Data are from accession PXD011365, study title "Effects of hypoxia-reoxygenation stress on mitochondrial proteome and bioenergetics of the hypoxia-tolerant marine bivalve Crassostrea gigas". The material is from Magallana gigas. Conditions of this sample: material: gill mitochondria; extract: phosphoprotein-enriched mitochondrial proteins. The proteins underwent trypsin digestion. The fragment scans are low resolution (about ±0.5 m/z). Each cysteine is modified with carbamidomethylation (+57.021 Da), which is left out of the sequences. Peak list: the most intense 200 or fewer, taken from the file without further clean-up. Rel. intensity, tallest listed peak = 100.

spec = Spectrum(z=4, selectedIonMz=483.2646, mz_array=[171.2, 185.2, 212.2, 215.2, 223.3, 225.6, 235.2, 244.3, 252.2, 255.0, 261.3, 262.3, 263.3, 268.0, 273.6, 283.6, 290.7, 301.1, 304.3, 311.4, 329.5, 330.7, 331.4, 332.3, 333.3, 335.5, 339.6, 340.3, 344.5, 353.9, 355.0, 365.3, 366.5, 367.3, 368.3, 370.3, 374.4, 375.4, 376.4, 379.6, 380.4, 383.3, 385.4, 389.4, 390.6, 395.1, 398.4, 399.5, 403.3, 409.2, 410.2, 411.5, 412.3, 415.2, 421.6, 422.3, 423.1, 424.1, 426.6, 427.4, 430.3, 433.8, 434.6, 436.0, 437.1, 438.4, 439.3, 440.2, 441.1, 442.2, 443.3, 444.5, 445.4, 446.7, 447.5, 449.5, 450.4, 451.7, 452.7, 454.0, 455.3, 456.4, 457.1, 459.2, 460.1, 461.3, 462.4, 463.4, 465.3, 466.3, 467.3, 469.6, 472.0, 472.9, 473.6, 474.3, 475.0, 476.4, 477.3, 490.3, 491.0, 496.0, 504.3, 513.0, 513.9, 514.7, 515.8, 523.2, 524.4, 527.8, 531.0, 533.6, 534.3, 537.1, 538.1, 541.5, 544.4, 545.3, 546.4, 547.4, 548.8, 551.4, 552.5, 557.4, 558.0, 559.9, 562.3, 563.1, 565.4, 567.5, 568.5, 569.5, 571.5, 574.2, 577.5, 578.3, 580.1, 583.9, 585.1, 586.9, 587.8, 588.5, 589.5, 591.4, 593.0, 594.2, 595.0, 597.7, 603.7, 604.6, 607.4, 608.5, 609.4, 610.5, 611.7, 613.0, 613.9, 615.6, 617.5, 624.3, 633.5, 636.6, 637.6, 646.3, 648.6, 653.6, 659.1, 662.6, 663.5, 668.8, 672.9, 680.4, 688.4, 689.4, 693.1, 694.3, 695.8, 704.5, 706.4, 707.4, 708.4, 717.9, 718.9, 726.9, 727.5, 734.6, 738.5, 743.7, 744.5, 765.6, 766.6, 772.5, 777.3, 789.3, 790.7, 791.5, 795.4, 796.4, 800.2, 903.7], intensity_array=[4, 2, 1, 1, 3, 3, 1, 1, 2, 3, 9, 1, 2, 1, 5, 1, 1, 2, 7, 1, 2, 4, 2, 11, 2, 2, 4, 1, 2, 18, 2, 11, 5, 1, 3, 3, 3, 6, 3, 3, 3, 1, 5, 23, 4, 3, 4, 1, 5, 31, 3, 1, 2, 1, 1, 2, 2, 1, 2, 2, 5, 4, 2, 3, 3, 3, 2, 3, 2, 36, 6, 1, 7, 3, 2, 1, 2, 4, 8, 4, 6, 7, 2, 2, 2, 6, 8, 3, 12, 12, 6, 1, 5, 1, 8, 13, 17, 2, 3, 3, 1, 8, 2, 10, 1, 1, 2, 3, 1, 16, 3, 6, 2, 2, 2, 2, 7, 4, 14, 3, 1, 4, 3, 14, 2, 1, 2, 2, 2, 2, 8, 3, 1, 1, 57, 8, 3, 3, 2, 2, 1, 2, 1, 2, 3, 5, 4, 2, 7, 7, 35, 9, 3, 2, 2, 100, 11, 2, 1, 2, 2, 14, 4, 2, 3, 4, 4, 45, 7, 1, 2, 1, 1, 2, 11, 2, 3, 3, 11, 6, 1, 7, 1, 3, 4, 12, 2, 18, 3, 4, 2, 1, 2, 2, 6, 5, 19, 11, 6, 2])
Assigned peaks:
| m/z | ion |
|---|---|
| 261.3 | y3+ |
| 332.3 | y4+ |
| 353.9 | b6++ |
| 365.3 | b3+ |
| 389.4 | b7++ |
| 409.2 | y12+++ |
| 442.2 | y13+++ |
| 445.4 | y5+ |
| 513.0 | y10++ |
| 546.4 | y6+ |
| 547.4 | y6+ isotope |
| 557.4 | b15+++ |
| 568.5 | y11-H2O++ |
| 577.5 | y11++ |
| 607.4 | b5+ |
| 608.5 | b5+ isotope |
| 613.0 | y12++ |
| 636.6 | b11++ |
| 662.6 | y13++ |
| 693.1 | b12++ |
| 706.4 | b6+ |
| 707.4 | b6+ isotope |
| 734.6 | b13-H2O++ |
| 743.7 | b13++ |
Shortlist:
- NHIIEVAEDHLITIAGGK 99%
PTMs: none
Molecular formula: C85H140N24O27
Mass error: -1.4 ppm
Bonds covered: 10 of 17
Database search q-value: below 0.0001
From protein: Glycerol-3-phosphate dehydrogenase (A0A8W8L148)
Residues whose order the peaks leave open: N1-I3, I4-E5, D9-L11, G16-K18